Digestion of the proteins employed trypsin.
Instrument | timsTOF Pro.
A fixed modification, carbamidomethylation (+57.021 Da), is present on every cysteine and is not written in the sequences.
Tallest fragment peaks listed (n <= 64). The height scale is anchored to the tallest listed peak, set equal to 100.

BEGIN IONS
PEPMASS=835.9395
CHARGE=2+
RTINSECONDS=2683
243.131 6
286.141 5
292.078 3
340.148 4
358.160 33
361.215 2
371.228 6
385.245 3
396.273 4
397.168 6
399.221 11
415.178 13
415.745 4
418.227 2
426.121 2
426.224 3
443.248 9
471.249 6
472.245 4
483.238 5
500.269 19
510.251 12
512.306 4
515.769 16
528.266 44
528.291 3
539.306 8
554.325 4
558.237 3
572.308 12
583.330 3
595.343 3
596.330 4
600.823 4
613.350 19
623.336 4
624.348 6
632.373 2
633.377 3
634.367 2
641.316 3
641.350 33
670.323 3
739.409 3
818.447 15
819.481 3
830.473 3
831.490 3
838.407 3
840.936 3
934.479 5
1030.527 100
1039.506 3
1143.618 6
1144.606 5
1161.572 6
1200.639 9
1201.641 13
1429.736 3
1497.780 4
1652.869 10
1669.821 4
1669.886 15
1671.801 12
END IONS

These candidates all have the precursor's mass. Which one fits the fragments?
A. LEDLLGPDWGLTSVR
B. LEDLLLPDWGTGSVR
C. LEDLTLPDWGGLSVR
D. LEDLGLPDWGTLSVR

The answer is D. b and y ions matched in the spectrum: 12 for A, 6 for B, 6 for C and 15 for D.

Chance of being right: 0.99
What each peak is: 243.131 [b2]; 286.141 [internal DLG]; 340.148 [b3-H2O]; 358.160 [b3]; 361.215 [y3]; 399.221 [internal DLGL]; 415.178 [internal EDLG]; 443.248 [a4]; 471.249 [b4]; 500.269 [a5]; 510.251 [b5-H2O]; 515.769 [y9++]; 528.266 [b5]; 572.308 [y10++]; 600.823 [y11++]; 623.336 [b6-H2O]; 632.373 [y6]; 641.350 [b6]; 670.323 [internal PDWGTL]; 818.447 [y7]; 1030.527 [y9]; 1039.506 [b9]; 1143.618 [y10]; 1200.639 [y11]; 1201.641 [y11 13C]